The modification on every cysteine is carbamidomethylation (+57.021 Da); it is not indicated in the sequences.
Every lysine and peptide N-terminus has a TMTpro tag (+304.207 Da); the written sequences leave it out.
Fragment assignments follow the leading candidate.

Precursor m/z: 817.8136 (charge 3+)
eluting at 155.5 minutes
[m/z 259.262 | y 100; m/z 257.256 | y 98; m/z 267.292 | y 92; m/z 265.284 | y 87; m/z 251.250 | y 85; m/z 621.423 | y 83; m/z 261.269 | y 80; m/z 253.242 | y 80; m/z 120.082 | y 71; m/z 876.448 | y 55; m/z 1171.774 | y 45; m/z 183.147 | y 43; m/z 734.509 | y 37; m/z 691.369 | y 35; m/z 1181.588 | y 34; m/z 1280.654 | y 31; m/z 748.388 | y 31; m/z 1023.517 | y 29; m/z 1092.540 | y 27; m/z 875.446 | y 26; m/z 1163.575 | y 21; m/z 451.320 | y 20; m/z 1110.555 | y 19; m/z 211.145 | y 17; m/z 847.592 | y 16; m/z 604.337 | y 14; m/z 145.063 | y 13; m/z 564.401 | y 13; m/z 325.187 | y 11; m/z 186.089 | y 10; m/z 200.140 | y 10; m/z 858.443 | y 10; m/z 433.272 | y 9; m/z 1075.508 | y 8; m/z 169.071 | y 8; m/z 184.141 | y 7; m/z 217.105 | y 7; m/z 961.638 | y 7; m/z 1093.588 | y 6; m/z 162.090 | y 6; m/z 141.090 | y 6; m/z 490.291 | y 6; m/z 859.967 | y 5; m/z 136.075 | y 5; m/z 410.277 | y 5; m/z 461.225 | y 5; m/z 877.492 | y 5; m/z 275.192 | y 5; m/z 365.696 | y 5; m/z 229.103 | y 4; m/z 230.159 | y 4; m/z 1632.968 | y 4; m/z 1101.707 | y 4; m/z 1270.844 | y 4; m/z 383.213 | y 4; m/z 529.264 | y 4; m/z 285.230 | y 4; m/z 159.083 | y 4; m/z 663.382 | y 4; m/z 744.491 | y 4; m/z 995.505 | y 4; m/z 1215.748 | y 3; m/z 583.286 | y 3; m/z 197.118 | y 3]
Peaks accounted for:
  451.320 y1
  564.401 y2
  621.423 y3
  734.509 y4
  847.592 y5
  961.638 y6
  1171.774 y8
  1270.844 y9
  433.272 b1
  490.291 b2
  604.337 b4
  691.369 b5
  748.388 b6
  876.448 b7
  1023.517 b8
  1110.555 b9
  1181.588 b10
  1280.654 b11
  858.443 b7-H2O
  1092.540 b9-H2O
  1163.575 b10-H2O
  183.147 internal PL-CO
  186.089 internal GQ
  211.145 internal PL
  325.187 internal PLN
  120.082 Imm-F
Possible sequences:
1) QGGGSGQFSAVPLNLIGLK (confidence 99%)
Mass error: +1.9 ppm; Intensity explained: 46%; Observed mass: 2450.419 Da; Peptide ends: one end was not made by the enzyme; Residues whose order the peaks leave open: P12-L13

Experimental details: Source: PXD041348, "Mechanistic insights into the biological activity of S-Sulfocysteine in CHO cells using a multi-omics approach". Sample species: Cricetulus griseus. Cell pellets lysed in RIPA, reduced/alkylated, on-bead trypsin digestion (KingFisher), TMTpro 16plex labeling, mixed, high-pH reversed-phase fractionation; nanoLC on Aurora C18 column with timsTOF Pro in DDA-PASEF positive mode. Sample conditions: run type: fraction series; strain: CHO-K1 GS; material: cells; extract: tryptic peptides, high pH reversed-phase fraction; fraction: fraction 4. Proteolysis was carried out with trypsin. MS used: timsTOF Pro.